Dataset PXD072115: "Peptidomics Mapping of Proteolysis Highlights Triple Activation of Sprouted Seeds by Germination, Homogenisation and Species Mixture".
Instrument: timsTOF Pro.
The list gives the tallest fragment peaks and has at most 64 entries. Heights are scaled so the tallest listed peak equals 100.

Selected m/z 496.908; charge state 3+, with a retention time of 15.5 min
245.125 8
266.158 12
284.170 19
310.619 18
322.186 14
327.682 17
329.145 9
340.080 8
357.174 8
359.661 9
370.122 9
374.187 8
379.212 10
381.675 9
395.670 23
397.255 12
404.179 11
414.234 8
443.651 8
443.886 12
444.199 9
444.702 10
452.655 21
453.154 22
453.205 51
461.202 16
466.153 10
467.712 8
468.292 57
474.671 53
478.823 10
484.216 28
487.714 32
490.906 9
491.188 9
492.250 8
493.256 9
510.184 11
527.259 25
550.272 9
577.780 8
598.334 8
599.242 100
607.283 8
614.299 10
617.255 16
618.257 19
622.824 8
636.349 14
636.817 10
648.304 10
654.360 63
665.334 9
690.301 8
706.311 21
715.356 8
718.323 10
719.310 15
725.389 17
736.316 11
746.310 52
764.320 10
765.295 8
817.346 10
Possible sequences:
  EDTRDFAGEAIHK, probability 50%
  EDTRDFAGEALHK, probability 50%
Leucine and isoleucine cannot be told apart here.
Precursor neutral mass: 1487.702 Da
Fragment assignments (top candidate):
* 284.17 = y2
* 322.19 = internal AIH
* 327.68 = y6 2+
* 329.15 = internal AGEA
* 397.26 = y3
* 468.29 = y4
* 484.22 = b4-H2O
* 490.91 = prec-H2O 3+
* 599.24 = b5-H2O
* 614.30 = y11-NH3 2+
* 617.26 = b5
* 622.82 = y11 2+
* 636.35 = y6-H2O
* 654.36 = y6
* 725.39 = y7
* 746.31 = b6-H2O
* 764.32 = b6
* 817.35 = b7-H2O